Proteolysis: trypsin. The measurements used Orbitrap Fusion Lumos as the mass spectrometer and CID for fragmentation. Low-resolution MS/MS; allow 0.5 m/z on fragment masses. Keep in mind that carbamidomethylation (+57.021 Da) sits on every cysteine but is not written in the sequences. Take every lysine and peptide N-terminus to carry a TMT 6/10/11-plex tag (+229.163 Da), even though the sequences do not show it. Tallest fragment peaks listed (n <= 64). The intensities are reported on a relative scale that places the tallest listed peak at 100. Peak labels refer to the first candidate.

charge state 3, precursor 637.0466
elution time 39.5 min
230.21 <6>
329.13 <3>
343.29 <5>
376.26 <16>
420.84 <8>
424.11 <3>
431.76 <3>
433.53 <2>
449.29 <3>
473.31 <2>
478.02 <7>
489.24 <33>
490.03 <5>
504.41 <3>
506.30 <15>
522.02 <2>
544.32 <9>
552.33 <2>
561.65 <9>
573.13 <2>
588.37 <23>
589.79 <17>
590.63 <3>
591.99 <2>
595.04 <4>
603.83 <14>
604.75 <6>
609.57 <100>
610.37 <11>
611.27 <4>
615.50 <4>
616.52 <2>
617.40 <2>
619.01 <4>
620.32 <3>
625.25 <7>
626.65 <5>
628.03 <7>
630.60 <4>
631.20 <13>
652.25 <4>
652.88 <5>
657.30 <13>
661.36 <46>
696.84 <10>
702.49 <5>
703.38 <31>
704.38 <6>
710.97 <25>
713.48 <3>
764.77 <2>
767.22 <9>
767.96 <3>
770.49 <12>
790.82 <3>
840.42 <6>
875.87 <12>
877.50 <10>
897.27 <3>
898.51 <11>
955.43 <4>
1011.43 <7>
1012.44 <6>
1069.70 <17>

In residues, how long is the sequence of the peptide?
It has 14 residues.

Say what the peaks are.
376.26 y1, 420.84 y5^2, 489.24 y2, 506.30 y8^2, 544.32 b3, 588.37 y3, 603.83 b10^2, 631.20 parent-H2O^3, 657.30 b4, 661.36 b11^2, 703.38 y4, 704.38 y4 13C, 710.97 b12^2, 767.22 b13^2, 770.49 b5, 790.82 y13^2, 840.42 y5, 898.51 b6, 1069.70 b9

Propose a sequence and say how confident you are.
- VSQILQGGGHDVIK, 0.99